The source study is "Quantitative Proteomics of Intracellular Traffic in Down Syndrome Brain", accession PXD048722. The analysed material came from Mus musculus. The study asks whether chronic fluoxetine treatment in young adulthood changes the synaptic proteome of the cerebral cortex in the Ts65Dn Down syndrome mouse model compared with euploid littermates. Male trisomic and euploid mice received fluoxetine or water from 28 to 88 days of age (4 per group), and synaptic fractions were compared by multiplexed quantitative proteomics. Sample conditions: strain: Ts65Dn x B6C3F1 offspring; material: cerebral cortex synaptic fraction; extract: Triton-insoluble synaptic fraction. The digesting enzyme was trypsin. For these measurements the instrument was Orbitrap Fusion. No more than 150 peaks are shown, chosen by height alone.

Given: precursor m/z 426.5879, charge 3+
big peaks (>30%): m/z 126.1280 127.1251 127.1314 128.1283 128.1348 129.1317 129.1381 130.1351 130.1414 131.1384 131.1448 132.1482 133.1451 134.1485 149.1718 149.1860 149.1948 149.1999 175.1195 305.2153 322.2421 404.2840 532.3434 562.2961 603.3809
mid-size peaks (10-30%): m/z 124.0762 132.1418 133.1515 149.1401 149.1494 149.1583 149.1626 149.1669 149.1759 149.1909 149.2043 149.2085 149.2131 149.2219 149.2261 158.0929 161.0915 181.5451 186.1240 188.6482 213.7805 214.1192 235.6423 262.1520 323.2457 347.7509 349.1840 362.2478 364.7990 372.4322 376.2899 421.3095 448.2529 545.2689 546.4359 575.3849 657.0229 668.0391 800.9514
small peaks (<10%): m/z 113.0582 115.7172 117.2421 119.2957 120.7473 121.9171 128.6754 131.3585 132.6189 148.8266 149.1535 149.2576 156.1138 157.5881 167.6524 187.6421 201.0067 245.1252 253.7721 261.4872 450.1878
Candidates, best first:
#1 (+304.21)-VQAINVSSR: 0.99
Elemental formula: C48[13C]7H97N15[15N]2O17
Theoretical neutral mass: 1276.7424 Da
Explained intensity: 59%
Bond coverage: 8 of 8
Annotated peaks: 532.3434 is b2 | 130.1351 is reporter | 131.1448 is reporter | 127.1314 is reporter | 404.2840 is b1 | 133.1451 is reporter | 130.1414 is reporter | 128.1348 is reporter | 562.2961 is y5 | 129.1317 is reporter | 126.1280 is reporter | 131.1384 is reporter | 305.2153 is cleaved tag | 132.1482 is reporter | 134.1485 is reporter | 128.1283 is reporter | 129.1381 is reporter | 603.3809 is b3 | 127.1251 is reporter | 175.1195 is y1 | 132.1418 is reporter | 376.2899 is a1 | 133.1515 is reporter | 448.2529 is y4 | 545.2689 is y5-NH3 | 575.3849 is a3 | 349.1840 is y3 | 158.0929 is y1-NH3 | 262.1520 is y2 | 245.1252 is y2-NH3